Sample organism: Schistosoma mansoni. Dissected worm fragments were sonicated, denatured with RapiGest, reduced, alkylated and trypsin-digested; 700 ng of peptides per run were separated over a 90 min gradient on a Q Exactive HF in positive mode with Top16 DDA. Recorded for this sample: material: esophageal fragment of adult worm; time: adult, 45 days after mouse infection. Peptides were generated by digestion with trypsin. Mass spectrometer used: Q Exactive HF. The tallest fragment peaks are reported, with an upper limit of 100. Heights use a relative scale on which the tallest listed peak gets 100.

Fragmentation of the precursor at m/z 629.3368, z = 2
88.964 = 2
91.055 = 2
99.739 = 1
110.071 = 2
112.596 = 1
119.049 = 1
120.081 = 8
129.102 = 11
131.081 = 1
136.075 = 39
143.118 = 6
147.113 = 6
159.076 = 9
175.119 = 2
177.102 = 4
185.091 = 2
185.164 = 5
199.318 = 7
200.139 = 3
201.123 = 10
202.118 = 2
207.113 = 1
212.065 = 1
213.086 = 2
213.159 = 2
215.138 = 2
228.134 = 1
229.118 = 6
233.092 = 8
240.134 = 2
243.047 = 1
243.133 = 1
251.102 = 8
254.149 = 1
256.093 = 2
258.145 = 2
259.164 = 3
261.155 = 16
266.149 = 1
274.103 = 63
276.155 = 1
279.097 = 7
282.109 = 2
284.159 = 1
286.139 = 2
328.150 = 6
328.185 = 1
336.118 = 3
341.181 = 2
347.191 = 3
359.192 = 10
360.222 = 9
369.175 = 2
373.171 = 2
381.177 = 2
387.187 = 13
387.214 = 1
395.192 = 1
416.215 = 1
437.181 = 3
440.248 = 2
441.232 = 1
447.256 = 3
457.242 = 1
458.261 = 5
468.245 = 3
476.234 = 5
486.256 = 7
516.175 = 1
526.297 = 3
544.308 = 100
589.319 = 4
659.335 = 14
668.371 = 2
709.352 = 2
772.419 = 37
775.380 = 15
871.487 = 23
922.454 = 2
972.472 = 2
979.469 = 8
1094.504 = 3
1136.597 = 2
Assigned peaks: 147.113 y1 +K, 261.155 y3 +GG, 360.222 y4 +V, 447.256 y5 +S, 544.308 y6 +P, 659.335 y7 +D, 772.419 y8 +I, 871.487 y9 +V, 159.076 b2 +TG, 274.103 b3 +D, 387.187 b4 +L, 486.256 b5 +V, 129.102 y1-H2O, 526.297 y6-H2O, 256.093 b3-H2O, 369.175 b4-H2O, 468.245 b5-H2O, 131.081 a2, 359.192 a4, 458.261 a5, 185.091 PS internal, 185.164 LV-CO internal, 201.123 DL-CO internal, 213.086 DP internal, 213.159 LV internal, 229.118 DL internal, 266.149 PSV-H2O internal, 284.159 PSV internal, 286.139 GDL internal, 328.185 DLV internal, 341.181 PSVG internal
Assignment: TGDLVIDPSVGGK
Est. probability: 0.99
Mods: none | Chemical formula: C54H92N14O20 | Bond coverage: 10 of 12 | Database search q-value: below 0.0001 | Neutral mass: 1256.659 Da | Residues the ladder does not order: T1-G2
Another precursor seems to contribute: YDGFGEIEAEK/2 at m/z 629.28, with 276.155 y2, 279.097 b2, 336.118 b3, 347.191 y3, 476.234 y4, 589.319 y5, 775.380 y7, 922.454 y8, 979.469 y9, 1094.504 y10